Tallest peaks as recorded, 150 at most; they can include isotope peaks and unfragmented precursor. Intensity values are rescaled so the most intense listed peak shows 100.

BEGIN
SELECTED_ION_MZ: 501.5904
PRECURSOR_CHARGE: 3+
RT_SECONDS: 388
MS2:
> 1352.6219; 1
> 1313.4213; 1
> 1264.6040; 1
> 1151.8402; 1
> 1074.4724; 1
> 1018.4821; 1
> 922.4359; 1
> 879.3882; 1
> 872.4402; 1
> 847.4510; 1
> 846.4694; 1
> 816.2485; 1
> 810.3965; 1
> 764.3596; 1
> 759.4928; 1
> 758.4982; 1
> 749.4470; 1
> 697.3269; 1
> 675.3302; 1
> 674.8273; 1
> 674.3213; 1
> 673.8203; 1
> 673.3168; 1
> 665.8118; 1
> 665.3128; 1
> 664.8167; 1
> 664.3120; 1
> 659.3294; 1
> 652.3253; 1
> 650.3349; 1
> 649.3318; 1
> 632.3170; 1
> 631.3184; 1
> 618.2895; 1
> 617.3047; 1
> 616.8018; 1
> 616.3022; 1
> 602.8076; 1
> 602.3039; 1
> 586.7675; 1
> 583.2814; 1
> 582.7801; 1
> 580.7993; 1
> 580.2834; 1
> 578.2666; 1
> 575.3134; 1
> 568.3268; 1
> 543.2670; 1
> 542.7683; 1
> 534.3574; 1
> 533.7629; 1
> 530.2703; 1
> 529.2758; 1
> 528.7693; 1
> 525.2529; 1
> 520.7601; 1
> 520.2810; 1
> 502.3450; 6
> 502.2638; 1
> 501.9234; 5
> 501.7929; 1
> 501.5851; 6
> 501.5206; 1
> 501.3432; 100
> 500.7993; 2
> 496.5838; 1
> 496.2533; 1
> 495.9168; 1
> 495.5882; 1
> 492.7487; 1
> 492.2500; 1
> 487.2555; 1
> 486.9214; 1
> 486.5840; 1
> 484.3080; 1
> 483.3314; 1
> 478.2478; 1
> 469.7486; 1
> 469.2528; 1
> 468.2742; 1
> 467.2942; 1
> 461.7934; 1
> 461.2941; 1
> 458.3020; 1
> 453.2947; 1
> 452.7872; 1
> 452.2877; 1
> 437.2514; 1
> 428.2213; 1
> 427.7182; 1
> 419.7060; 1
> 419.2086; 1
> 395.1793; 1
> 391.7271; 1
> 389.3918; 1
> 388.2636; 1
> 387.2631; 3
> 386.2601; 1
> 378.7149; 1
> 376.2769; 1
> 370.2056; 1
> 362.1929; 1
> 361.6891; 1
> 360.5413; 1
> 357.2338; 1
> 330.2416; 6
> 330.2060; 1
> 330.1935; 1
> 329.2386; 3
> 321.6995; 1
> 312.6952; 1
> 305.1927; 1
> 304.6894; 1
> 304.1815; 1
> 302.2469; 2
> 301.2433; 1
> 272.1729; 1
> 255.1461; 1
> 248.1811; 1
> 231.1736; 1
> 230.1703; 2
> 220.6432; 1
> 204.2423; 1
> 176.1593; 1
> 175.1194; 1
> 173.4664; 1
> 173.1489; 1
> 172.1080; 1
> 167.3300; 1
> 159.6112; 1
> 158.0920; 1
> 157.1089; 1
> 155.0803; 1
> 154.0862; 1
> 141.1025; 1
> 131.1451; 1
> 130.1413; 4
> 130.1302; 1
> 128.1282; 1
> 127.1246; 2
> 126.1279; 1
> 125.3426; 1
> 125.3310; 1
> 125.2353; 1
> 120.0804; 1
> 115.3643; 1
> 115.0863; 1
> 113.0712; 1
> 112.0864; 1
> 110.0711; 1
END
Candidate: [TMT6plex]-THRDDETFPR, probability 99%
Modified residues: a TMT 6/10/11-plex tag on the N-terminus | Molecular formula: C61[13C]4H100N19[15N]O21 | Mass error: +1.1 ppm | Matched intensity: 11% | Bond coverage: 9 of 9 | Species: Chlamydomonas reinhardtii | Order taken from the database: none
Peak identities: 130.1413 reporter ion, 230.1703 cleaved tag, 127.1246 reporter ion, 126.1279 reporter ion, 427.7182 b5++, 649.3318 y5, 128.1282 reporter ion, 131.1451 reporter ion, 255.1461 y2-NH3, 175.1194 y1, 495.9168 parent-NH3+++, 520.2810 y4, 542.7683 b7++, 616.8018 b8++ iso1, 496.2533 parent-NH3+++ iso1, 764.3596 y6, 428.2213 b5++ iso1, 650.3349 y5 iso1, 616.3022 b8++, 879.3882 y7, 110.0711 H immonium, 120.0804 F immonium, 112.0864 R-NH3 immonium, 272.1729 y2, 664.8167 b9++, 370.2056 b4++, 468.2742 b2, 158.0920 y1-NH3, 304.1815 b3-NH3++, 492.2500 b6++, 419.2086 b5-NH3++, 130.1302 reporter ion, 665.8118 b9++ iso2, 631.3184 y5-H2O, 543.2670 b7++ iso1, 492.7487 b6++ iso1, 419.7060 b5-NH3++ iso1, 361.6891 b4-NH3++, 533.7629 b7-H2O++, 617.3047 b8++ iso2, 586.7675 y9++, 496.5838 parent-NH3+++ iso2, 665.3128 b9++ iso1, 312.6952 b3++, 362.1929 b4-NH3++ iso1, 495.5882 parent-H2O+++, 578.2666 y9-NH3++, 157.1089 y1-H2O

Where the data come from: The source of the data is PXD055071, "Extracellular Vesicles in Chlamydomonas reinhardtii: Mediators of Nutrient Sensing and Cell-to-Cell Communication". Biological source: Chlamydomonas reinhardtii. Proteolytic enzyme: trypsin. The mass spectrometer used was Orbitrap Fusion, with HCD as the fragmentation method.